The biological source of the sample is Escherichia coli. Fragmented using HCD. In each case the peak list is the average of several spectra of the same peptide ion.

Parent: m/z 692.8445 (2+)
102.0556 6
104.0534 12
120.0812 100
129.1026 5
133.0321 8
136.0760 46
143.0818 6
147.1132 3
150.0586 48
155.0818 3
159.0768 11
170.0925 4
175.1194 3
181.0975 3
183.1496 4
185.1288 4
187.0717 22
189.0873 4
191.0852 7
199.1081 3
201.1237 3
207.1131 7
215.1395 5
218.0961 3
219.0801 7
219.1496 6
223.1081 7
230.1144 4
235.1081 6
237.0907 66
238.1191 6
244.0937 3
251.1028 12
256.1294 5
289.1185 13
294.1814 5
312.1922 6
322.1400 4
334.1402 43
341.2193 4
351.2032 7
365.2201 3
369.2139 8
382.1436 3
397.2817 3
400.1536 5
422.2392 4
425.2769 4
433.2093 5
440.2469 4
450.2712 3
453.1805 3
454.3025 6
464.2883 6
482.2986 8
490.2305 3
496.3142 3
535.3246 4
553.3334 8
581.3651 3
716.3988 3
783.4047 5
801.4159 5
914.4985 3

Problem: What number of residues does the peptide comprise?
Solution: The peptide has 13 residues.

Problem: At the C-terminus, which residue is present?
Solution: Methionine, symbol M.

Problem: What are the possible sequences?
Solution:
1. DAFVGPTLIAYSM	confident

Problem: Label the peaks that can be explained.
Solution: immonium M 104.0534, immonium F 120.0812, immonium Y 136.0760, y1 150.0586, internal GP 155.0818, a2 159.0768, internal PT-H2O 181.0975, internal IA 185.1288, b2 187.0717, internal PT 199.1081, internal AY-CO 207.1131, internal TL 215.1395, y2-H2O 219.0801, internal YS-CO 223.1081, internal AY 235.1081, y2 237.0907, internal GPT-H2O 238.1191, internal YS 251.1028, internal GPT 256.1294, internal PTL-H2O 294.1814, internal PTL 312.1922, internal AYS 322.1400, b3 334.1402, internal GPTL 369.2139, y3-H2O 382.1436, y3 400.1536, internal PTLI 425.2769, b4 433.2093, y4-H2O 453.1805, b5 490.2305, internal PTLIA 496.3142, b8-H2O 783.4047, b8 801.4159, b9 914.4985

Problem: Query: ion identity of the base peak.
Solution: The m/z 120.0812 peak is immonium F, meaning the immonium ion of phenylalanine.

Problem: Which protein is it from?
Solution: Large ribosomal subunit protein uL10 (rplJ, P0A7J3), residues 74 to 86.

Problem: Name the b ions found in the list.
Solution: b2, b3, b4, b5, b8 and b9.

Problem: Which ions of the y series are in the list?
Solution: y1, y2 and y3.